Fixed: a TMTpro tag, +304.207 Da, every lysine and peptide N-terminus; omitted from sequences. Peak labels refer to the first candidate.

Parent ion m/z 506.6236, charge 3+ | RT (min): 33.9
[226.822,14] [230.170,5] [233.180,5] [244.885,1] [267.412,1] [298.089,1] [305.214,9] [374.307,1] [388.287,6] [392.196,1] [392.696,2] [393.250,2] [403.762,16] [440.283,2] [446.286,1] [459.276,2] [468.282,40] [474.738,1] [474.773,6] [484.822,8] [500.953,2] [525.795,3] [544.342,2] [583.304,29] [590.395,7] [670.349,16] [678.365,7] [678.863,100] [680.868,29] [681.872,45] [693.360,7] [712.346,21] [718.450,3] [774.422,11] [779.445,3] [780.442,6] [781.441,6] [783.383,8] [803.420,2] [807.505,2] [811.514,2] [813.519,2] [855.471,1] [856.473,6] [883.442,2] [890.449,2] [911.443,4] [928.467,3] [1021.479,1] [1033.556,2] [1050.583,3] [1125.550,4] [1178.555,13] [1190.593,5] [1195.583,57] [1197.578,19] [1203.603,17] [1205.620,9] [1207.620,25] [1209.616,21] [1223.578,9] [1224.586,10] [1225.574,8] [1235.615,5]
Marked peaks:
305.214	whole tag
403.762	y4++
440.283	a1
459.276	y5-H2O++
468.282	b1
525.795	y6++
583.304	b2
590.395	y2-NH3
712.346	b3
718.450	y3-NH3
783.383	b4
883.442	a5
911.443	b5
1033.556	y6-NH3
1050.583	y6
Proposed peptide: YDEAQKR
Probability: 0.95
Molecular formula: C54[13C]14H110N14[15N]4O20; Calculated monoisotopic mass: 1516.8495 Da; Mass error: -0.3 ppm; Backbone bonds with an ion: 5 of 6; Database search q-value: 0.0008; Source protein: Flagellar motor protein MotB (motB, Q6MIX5); Position in protein: 272-278; Species: Bdellovibrio bacteriovorus

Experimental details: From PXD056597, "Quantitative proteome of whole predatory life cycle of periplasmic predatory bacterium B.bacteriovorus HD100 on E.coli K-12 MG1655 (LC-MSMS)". The sample under study is from Bdellovibrio bacteriovorus HD100. Sample details: strain: HD100 and K-12 MG1655; material: cell pellet; genotype: wild type; medium: Ca/HEPES buffer. Protease: trypsin. MS used: Orbitrap Fusion Lumos.